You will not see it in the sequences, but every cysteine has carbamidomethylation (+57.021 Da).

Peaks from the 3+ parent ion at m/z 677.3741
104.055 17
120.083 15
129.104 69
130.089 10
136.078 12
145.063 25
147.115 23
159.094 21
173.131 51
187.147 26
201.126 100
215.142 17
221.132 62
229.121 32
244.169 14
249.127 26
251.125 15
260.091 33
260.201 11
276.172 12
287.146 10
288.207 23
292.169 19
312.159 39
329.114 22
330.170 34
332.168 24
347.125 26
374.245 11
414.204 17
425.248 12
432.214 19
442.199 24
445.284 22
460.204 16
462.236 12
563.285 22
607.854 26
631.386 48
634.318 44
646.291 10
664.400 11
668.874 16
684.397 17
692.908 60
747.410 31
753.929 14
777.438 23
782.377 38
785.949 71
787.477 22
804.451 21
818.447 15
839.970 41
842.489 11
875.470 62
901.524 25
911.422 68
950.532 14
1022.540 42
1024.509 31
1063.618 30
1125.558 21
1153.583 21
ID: SGDSLWGIANKNGVSVANLK - probable
Mods: none | Formula: C88H144N26O29 | Calculated monoisotopic mass: 2029.0593 Da | Matched intensity: 35% | Bond coverage: 14 of 19 | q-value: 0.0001 | Measured neutral mass: 2029.100 Da
Assignments: y1-H2O at 129.10, y1-NH3 at 130.09, b2 at 145.06, y1 at 147.12, immonium W at 159.09, b3 at 260.09, y2 at 260.20, b4-H2O at 329.11, b4 at 347.13, y3 at 374.25, b5-H2O at 442.20, y4 at 445.28, y12^2 at 607.85, y6 at 631.39, b6 at 646.29, y13^2 at 664.40, y14-NH3^2 at 684.40, y14^2 at 692.91, y15-NH3^2 at 777.44, y15^2 at 785.95, y8 at 787.48, y16^2 at 842.49, y9 at 901.52
Looks chimeric with: DLTIESYEDLR/2 at m/z 677.34, with b2 at 229.12, y2 at 288.21, b3 at 330.17, y6 at 782.38, y7 at 911.42, y8 at 1024.51, y9 at 1125.56

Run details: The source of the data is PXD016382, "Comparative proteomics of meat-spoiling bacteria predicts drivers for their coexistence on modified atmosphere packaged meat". Sample conditions: material: bacterial cells; medium: meat simulation medium; time: exponential growth phase. Protease: trypsin. MS instrument: Q Exactive HF-X | fragmentation: HCD.